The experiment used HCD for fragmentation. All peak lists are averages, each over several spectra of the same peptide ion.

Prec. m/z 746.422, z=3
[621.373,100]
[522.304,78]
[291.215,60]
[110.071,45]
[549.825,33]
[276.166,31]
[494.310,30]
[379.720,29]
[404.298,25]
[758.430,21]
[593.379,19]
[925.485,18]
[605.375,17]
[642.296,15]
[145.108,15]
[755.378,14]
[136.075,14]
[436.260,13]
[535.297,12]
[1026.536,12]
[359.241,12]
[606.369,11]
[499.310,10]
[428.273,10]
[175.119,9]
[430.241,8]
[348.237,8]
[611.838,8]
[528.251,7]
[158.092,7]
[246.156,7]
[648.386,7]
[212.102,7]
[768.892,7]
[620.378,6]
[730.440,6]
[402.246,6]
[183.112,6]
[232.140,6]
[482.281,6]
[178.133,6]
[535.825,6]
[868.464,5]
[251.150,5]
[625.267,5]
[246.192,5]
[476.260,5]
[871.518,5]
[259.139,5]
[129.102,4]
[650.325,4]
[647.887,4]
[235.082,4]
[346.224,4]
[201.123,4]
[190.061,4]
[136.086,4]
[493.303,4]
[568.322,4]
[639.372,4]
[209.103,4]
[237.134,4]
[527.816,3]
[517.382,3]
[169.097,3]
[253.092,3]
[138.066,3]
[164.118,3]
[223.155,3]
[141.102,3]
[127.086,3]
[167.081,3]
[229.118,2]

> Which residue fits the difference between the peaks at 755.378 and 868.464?
The residue mass of leucine or isoleucine (L/I) is 113.084, which matches the gap of 113.086.

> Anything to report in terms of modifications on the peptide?
Yes. Reportable: an iTRAQ 4-plex tag on the N-terminus.

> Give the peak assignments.
y1	175.119
y2	276.166
y4	528.251
y5	642.296
y6	755.378
y7	868.464
y8	925.485
y9	1026.536
b1	246.156
b2	359.241
b3	522.304
b4	621.373
b5	758.430
b5^2	379.720
b6	871.518
b6^2	436.260
b8^2	549.825
b9^2	606.369
y1-NH3	158.092
y2-NH3	259.139
y5-NH3	625.267
b10-H2O^2	647.887
a3	494.310
a4	593.379
a5	730.440
internal HL-CO	223.155
internal VH	237.134
internal HL	251.150
internal HD	253.092
imm(H)	110.071
imm(Y)	136.075
tag ion	145.108

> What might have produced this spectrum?
[+144.1021]-TLYVHLLNLTGLLNHDTR [confident]